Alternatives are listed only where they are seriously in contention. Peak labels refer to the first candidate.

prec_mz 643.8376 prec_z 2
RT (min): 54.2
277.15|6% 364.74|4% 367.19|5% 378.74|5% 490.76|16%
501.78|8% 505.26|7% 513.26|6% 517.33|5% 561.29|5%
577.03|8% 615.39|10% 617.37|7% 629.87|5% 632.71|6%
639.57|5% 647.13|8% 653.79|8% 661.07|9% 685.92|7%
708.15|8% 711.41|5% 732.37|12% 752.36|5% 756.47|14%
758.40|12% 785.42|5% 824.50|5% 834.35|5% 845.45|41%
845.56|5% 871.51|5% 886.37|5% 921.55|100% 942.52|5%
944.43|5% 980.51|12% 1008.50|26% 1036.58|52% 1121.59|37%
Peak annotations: y5 (711.41); y6 +L (824.50); y7 +P (921.55); y8 +D (1036.58); b6 (732.37); b7 +I (845.45); b8 +Y (1008.50); b9 +L (1121.59); b9²⁺ (561.29); a8 (980.51); internal IY (277.15); internal PLRIYL (756.47)
Peptide: SYDPLRIYLF
Match confidence: 0.99
Mods: none | Chemical formula: C63H91N13O16 | Monoisotopic mass: 1285.6707 Da | Error: -7.8 ppm | Cleavages seen: 8 of 9 | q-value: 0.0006 | Source protein: Tubulin monoglutamylase TTLL4 (TTLL4, Q14679) | Location: 773-782 | Observed mass: 1285.661 Da | Residues the ladder does not order: S1-Y2

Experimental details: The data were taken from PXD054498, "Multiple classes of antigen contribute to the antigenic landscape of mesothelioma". organism=Homo sapiens. Sample details: material: pleural effusion cells; clinical group: epithelioid malignant pleural mesothelioma; extract: HLA class I peptides (W6/32 immunoprecipitation). Digestion: none; peptides measured without protease treatment. Spectra were acquired on Bruker Daltonics timsTOF series.